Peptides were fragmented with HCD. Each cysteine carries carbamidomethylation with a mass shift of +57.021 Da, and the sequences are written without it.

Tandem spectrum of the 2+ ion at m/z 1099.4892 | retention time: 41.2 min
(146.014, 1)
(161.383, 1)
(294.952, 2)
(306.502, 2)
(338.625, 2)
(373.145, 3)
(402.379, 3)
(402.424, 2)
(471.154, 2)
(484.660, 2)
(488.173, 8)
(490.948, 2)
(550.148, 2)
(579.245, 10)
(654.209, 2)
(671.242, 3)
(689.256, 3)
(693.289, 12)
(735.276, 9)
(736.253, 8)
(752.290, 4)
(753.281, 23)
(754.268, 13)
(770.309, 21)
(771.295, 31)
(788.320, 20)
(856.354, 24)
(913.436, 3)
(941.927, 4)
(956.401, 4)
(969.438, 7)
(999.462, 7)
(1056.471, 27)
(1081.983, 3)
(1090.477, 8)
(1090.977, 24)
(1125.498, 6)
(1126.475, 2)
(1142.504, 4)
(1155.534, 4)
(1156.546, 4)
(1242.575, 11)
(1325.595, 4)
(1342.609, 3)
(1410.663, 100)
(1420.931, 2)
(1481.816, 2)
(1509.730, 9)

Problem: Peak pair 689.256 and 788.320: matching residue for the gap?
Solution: Observed difference: 99.064. Matching residue: valine (V). Residue mass: 99.068.

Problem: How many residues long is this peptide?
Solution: The peptide is 22 residues long.

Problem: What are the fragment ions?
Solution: b4 = 373.145 | b5-NH3 = 471.154 | b5 = 488.173 | y5 = 579.245 | b8-H2O = 671.242 | b8 = 689.256 | y6 = 693.289 | b9-H2O = 770.309 | b9-NH3 = 771.295 | b9 = 788.320 | y7 = 856.354 | y19²⁺ = 941.927 | b11 = 956.401 | y8 = 969.438 | y9 = 1056.471 | prec-H2O²⁺ = 1090.477 | prec-NH3²⁺ = 1090.977 | b13-NH3 = 1125.498 | b13 = 1142.504 | y10 = 1155.534 | y10+i = 1156.546 | y11 = 1242.575 | b15-NH3 = 1325.595 | b15 = 1342.609 | y13 = 1410.663 | y14 = 1509.730

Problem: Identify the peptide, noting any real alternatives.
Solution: SNNGN(deam)GGSVPASVSIYNGDMEK
Match probability: 0.95

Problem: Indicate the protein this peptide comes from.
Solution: BCL2/adenovirus E1B 19 kDa protein-interacting protein 3 (BNIP3, Q12983), residues 24 to 45.

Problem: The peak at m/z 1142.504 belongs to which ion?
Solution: Peak at m/z 1142.504, assigned b13: the first 13 residues (SNNGNGGSVPASV), charge 1+.

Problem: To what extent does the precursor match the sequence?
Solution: Calculated m/z: 1099.4869; error: +2.0 ppm.

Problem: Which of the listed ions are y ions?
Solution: y5, y6, y7, y8, y9, y10, y11, y13, y14 and y19.